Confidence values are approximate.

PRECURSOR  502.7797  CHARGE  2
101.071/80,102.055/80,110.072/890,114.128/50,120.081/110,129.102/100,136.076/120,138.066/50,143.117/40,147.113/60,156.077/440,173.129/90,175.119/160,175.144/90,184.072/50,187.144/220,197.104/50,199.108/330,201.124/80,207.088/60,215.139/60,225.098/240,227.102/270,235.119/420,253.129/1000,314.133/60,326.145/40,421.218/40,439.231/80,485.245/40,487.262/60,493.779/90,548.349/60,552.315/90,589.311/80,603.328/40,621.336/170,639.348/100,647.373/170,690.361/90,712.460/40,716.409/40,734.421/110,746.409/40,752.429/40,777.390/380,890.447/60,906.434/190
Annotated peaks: 156.077 = y1, 253.129 = y2, 225.098 = b2, 326.145 = b3, 439.231 = b4, 552.315 = b5, 639.348 = b6, 752.429 = b7, 138.066 = y1-H2O, 235.119 = y2-H2O, 207.088 = b2-H2O, 421.218 = b4-H2O, 621.336 = b6-H2O, 734.421 = b7-H2O, 197.104 = a2, 493.779 = parent-H2O++, 173.129 = internal IS-CO, 187.144 = internal TL-CO, 201.124 = internal IS, 215.139 = internal TL, 110.072 = immonium H
Putative peptide: HSTLISIPH, probability 99%
Modifications: none | Elemental formula: C45H73N13O13 | Precursor error: -0.2 ppm | Bonds covered: 7 of 8 | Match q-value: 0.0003 | Protein match: BTB/POZ domain-containing protein KCTD16 (Kctd16, Q5DTY9) | Position in protein: 40-48 | Order not fixed by the main ion series: H1-S2

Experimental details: Sample origin: Mus musculus. Conditions of this sample: material: brain. Digestion: trypsin. Acquisition was done on Q Exactive.